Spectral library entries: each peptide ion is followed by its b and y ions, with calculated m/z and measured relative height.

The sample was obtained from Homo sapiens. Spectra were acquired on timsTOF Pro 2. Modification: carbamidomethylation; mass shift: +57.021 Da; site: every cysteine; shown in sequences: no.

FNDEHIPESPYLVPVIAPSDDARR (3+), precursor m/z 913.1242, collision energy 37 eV
* 360.18/207 (y6++)
* 408.70/252 (y7++)
* 444.22/999 (y8++)
* 500.76/486 (y9++)
* 506.19/342 (b4)
* 598.82/801 (y11++)
* 643.25/252 (b5)
* 648.36/252 (y12++)
* 665.29/801 (b11++)
* 756.33/531 (b6)
* 771.37/180 (b13++)
* 887.43/261 (y8)
* 982.43/342 (b8)
* 991.52/837 (y18++)
* 1048.06/513 (y19++)
* 1069.46/747 (b9)
* 1099.59/396 (y10)
* 1116.59/261 (y20++)
* 1168.56/495 (b21++)
* 1196.64/108 (y11)
* 1329.57/99 (b11)

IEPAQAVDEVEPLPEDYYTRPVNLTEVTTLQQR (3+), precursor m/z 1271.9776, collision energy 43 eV
* 323.19/999 (y5++)
* 539.28/505 (b5)
* 610.32/123 (b6)
* 1052.53/303 (b10)
* 1181.57/146 (b11)
* 1212.11/225 (y20++)
* 1370.18/640 (b24++)
* 1638.33/247 (y28++)

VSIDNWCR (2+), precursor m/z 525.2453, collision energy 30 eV
* 335.15/61 (y2)
* 415.22/424 (b4)
* 521.23/702 (y3)
* 529.26/303 (b5)
* 635.27/860 (y4)
* 750.30/872 (y5)
* 863.38/654 (y6)
* 950.41/999 (y7)

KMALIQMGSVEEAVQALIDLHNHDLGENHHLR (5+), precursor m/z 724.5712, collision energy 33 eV
* 260.14/290 (b2)
* 279.18/610 (b5++)
* 288.20/435 (y2)
* 331.18/252 (b3)
* 343.21/519 (b6++)
* 403.21/488 (y6++)
* 408.73/442 (b7++)
* 425.26/450 (y3)
* 431.72/374 (y7++)
* 437.24/877 (b8++)
* 444.26/557 (b4)
* 480.75/488 (b9++)
* 488.26/359 (y8++)
* 530.29/381 (b10++)
* 545.77/259 (y9++)
* 557.35/999 (b5)
* 562.32/221 (y4)
* 594.81/236 (b11++)
* 614.30/389 (y10++)
* 659.33/397 (b12++)
* 671.32/496 (y11++)
* 676.36/541 (y5)
* 685.41/397 (b6)
* 694.85/267 (b13++)
* 739.85/404 (y12++)
* 744.38/557 (b14++)
* 796.40/709 (y13++)
* 805.41/480 (y6)
* 816.45/206 (b7)
* 853.91/793 (y14++)
* 862.43/420 (y7)
* 873.47/397 (b8)
* 910.45/595 (y15++)
* 960.50/175 (b9)
* 966.99/747 (y16++)
* 975.51/198 (y8)
* 1002.51/946 (y17++)
* 1014.53/259 (b19++)
* 1059.57/191 (b10)
* 1066.54/183 (y18++)
* 1090.54/76 (y9)
* 1116.08/587 (y19++)
* 1151.59/404 (y20++)
* 1188.61/420 (b11)
* 1216.11/206 (y21++)
* 1227.60/175 (y10)
* 1280.64/191 (y22++)
* 1317.65/374 (b12)
* 1341.64/76 (y11)
* 1388.69/84 (b13)
* 1487.76/313 (b14)

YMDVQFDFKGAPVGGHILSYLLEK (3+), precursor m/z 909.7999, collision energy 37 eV
* 276.16/247 (y2)
* 295.11/440 (b2)
* 410.14/505 (b3)
* 502.32/140 (y4)
* 509.21/999 (b4)
* 558.33/580 (y9++)
* 616.28/548 (b10++)
* 637.27/215 (b5)
* 664.88/387 (y12++)
* 713.41/591 (y13++)
* 748.93/247 (y14++)
* 752.42/279 (y6)
* 777.44/290 (y15++)
* 784.33/107 (b6)
* 841.49/569 (y16++)
* 865.50/140 (y7)
* 875.41/419 (b16++)
* 899.36/247 (b7)
* 915.02/634 (y17++)
* 931.95/269 (b17++)
* 972.53/118 (y18++)
* 978.59/398 (y8)
* 988.49/612 (b18++)
* 1032.01/398 (b19++)
* 1046.07/301 (y19++)
* 1046.43/483 (b8)
* 1110.10/258 (y20++)
* 1113.54/387 (b20++)
* 1159.63/902 (y21++)
* 1217.14/483 (y22++)
* 1282.66/107 (y23++)
* 1291.14/279 (b23++)
* 1553.87/236 (y15)

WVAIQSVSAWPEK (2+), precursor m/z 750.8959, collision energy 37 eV
* 286.15/481 (b2)
* 357.19/999 (b3)
* 373.21/347 (y3)
* 470.28/192 (b4)
* 559.29/652 (y4)
* 630.32/374 (y5)
* 685.37/123 (b6)
* 717.36/240 (y6)
* 816.43/139 (y7)
* 903.46/465 (y8)
* 942.50/203 (b9)
* 1031.52/283 (y9)
* 1128.58/64 (b10)
* 1144.60/267 (y10)
* 1215.64/502 (y11)
* 1314.71/107 (y12)

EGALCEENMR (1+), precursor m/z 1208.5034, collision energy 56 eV
* 420.20/301 (y3)
* 531.22/547 (b5)
* 549.24/178 (y4)
* 678.29/999 (y5)
* 1079.46/465 (y9)

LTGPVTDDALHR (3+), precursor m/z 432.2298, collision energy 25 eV
* 312.18/575 (y2)
* 414.20/999 (y7++)
* 425.26/137 (y3)
* 463.74/824 (y8++)
* 496.30/624 (y4)
* 512.26/974 (y9++)
* 540.78/350 (y10++)
* 611.33/487 (y5)
* 726.35/874 (y6)
* 827.40/450 (y7)
* 926.47/325 (y8)

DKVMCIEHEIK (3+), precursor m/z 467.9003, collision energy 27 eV
* 343.20/359 (b3)
* 464.73/531 (y7++)
* 507.23/671 (b8++)
* 526.30/500 (y4)
* 530.25/437 (y8++)
* 634.27/484 (b5)
* 655.34/437 (y5)
* 747.35/156 (b6)
* 768.43/999 (y6)
* 928.46/172 (y7)

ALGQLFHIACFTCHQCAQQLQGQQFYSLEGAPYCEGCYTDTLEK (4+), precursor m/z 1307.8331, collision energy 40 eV
* 490.29/92 (y4)
* 605.31/330 (y5)
* 706.36/110 (y6)
* 818.34/266 (y13++)
* 869.43/92 (y7)
* 1003.43/999 (y17++)
* 1086.48/238 (y9)
* 1215.52/229 (y10)
* 1375.55/110 (y11)
* 1568.72/358 (b26++)
* 1635.67/504 (y13)